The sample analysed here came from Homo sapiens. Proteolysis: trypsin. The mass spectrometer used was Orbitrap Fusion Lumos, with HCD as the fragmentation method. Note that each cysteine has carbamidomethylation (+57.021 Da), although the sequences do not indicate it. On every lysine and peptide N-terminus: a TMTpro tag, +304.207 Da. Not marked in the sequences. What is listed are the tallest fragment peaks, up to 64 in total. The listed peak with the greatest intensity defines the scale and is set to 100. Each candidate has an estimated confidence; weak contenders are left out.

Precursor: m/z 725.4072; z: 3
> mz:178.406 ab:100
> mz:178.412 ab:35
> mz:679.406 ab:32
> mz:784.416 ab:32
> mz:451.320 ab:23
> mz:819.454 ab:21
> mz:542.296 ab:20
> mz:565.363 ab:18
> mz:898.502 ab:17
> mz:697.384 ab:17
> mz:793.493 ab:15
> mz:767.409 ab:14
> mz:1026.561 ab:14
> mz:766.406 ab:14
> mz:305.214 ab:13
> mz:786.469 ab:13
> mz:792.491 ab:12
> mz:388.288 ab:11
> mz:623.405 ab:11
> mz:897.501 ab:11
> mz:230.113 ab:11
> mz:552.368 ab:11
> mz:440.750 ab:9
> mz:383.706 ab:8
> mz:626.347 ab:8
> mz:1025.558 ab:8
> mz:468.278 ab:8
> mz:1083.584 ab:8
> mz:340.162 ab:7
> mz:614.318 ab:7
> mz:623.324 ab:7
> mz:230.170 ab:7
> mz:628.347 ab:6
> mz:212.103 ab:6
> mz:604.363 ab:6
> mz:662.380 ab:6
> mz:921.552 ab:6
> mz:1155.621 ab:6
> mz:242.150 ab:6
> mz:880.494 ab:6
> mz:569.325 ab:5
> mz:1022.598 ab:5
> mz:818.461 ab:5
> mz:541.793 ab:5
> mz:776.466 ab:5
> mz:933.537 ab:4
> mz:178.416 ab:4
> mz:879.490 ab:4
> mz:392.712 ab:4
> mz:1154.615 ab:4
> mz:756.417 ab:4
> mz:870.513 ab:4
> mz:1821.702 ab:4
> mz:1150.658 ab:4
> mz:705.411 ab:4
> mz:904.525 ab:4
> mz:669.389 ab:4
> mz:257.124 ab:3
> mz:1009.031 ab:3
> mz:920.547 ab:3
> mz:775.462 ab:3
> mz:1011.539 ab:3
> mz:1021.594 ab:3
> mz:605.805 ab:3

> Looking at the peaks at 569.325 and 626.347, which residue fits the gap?
A residue mass of 57.021, that of glycine (G), matches the observed gap of 57.022.

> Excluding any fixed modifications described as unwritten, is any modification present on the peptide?
No, there is none to report.

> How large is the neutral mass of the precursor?
2173.200 Da, from (m/z − 1.00728) × 3.

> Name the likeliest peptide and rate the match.
* YTGASLQGATQLNNK (0.99)

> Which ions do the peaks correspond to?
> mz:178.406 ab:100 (?)
> mz:178.412 ab:35 (?)
> mz:679.406 ab:32 (y3)
> mz:784.416 ab:32 (b5)
> mz:451.320 ab:23 (y1)
> mz:819.454 ab:21 (?)
> mz:542.296 ab:20 (?)
> mz:565.363 ab:18 (y2)
> mz:898.502 ab:17 (?)
> mz:697.384 ab:17 (b4)
> mz:793.493 ab:15 (?)
> mz:767.409 ab:14 (?)
> mz:1026.561 ab:14 (?)
> mz:766.406 ab:14 (b5-H2O)
> mz:305.214 ab:13 (whole tag)
> mz:786.469 ab:13 (?)
> mz:792.491 ab:12 (y4)
> mz:388.288 ab:11 (?)
> mz:623.405 ab:11 (?)
> mz:897.501 ab:11 (b6)
> mz:230.113 ab:11 (int(TGA))
> mz:552.368 ab:11 (?)
> mz:440.750 ab:9 (?)
> mz:383.706 ab:8 (?)
> mz:626.347 ab:8 (b3)
> mz:1025.558 ab:8 (b7)
> mz:468.278 ab:8 (b1)
> mz:1083.584 ab:8 (?)
> mz:340.162 ab:7 (?)
> mz:614.318 ab:7 (?)
> mz:623.324 ab:7 (?)
> mz:230.170 ab:7 (?)
> mz:628.347 ab:6 (?)
> mz:212.103 ab:6 (int(TGA-H2O))
> mz:604.363 ab:6 (?)
> mz:662.380 ab:6 (y3-NH3)
> mz:921.552 ab:6 (?)
> mz:1155.621 ab:6 (?)
> mz:242.150 ab:6 (?)
> mz:880.494 ab:6 (?)
> mz:569.325 ab:5 (b2)
> mz:1022.598 ab:5 (?)
> mz:818.461 ab:5 (?)
> mz:541.793 ab:5 (?)
> mz:776.466 ab:5 (?)
> mz:933.537 ab:4 (?)
> mz:178.416 ab:4 (?)
> mz:879.490 ab:4 (b6-H2O)
> mz:392.712 ab:4 (?)
> mz:1154.615 ab:4 (?)
> mz:756.417 ab:4 (a5)
> mz:870.513 ab:4 (?)
> mz:1821.702 ab:4 (?)
> mz:1150.658 ab:4 (?)
> mz:705.411 ab:4 (?)
> mz:904.525 ab:4 (?)
> mz:669.389 ab:4 (a4)
> mz:257.124 ab:3 (int(QGA))
> mz:1009.031 ab:3 (?)
> mz:920.547 ab:3 (y5)
> mz:775.462 ab:3 (y4-NH3)
> mz:1011.539 ab:3 (?)
> mz:1021.594 ab:3 (y6)
> mz:605.805 ab:3 (?)

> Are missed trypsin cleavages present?
Zero missed sites.

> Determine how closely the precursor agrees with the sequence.
With a calculated m/z of 725.4069, the error comes to +0.4 ppm.

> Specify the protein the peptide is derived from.
Histone deacetylase 3 (HDAC3, O15379), residues 107 to 121.

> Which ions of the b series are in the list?
b1, b2, b3, b4, b5, b6 and b7.